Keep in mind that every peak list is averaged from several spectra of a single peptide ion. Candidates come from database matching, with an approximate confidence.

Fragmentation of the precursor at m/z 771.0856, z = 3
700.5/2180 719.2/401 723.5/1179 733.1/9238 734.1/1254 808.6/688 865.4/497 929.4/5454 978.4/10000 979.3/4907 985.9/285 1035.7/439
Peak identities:
m/z 865.4: y14(2+)
m/z 929.4: y15(2+) +E
m/z 978.4: y16(2+) +P
m/z 733.1: y18(3+) +IK
m/z 700.5: y18-98(3+)
Best hit: DIKPENILLENKHS[+79.9663]LLNIK
How sure: weak

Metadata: Sample source (organism): Plasmodium falciparum. Which fragmentation method? CID. MS2 resolution: low (0.5 m/z tolerance).